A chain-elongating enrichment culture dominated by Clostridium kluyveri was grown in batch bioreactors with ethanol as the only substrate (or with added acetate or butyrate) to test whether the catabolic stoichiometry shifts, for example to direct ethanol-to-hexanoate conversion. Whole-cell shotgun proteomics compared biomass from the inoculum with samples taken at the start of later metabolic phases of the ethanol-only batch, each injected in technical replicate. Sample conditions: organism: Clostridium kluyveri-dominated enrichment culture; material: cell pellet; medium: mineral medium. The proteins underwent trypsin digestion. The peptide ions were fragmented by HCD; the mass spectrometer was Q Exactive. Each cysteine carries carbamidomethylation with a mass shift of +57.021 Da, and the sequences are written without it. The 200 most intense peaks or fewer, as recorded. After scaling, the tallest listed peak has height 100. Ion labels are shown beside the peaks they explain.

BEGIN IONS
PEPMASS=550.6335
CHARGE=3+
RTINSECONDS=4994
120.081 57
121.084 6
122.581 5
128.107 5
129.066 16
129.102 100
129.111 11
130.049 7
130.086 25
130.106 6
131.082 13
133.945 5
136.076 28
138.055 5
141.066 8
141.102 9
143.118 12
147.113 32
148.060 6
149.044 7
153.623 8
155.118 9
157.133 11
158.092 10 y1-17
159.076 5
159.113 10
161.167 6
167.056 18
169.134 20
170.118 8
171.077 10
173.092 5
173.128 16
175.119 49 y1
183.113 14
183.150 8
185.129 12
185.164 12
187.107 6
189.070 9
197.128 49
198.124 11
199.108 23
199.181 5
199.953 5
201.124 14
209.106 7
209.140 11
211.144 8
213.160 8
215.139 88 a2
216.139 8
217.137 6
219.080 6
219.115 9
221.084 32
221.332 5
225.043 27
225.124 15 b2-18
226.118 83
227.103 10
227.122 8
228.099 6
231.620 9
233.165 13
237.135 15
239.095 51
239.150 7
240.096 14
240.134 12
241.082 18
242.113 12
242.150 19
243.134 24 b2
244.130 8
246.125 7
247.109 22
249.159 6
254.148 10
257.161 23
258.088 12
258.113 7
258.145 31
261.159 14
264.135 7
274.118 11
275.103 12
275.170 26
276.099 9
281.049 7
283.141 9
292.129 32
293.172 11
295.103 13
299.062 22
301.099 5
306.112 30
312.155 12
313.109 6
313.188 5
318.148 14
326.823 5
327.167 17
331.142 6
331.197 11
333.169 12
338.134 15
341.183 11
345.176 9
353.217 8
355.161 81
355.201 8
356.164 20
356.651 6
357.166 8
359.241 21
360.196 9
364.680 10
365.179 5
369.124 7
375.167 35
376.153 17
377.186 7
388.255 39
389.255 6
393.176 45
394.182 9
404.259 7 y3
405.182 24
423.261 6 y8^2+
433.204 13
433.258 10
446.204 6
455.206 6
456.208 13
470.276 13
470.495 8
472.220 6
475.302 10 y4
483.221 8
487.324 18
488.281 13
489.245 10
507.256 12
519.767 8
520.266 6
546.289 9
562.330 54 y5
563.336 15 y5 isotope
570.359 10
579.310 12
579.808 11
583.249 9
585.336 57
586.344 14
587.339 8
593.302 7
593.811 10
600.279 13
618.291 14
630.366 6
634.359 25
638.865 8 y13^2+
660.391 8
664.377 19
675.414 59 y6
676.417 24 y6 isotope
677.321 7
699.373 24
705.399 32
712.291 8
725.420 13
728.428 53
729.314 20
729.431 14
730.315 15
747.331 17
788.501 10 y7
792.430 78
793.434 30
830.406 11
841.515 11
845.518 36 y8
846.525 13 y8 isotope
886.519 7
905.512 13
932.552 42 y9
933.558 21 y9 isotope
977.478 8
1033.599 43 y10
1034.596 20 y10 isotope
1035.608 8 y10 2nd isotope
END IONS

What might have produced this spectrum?
ELMGSVTSGIISATKR
Match confidence: confident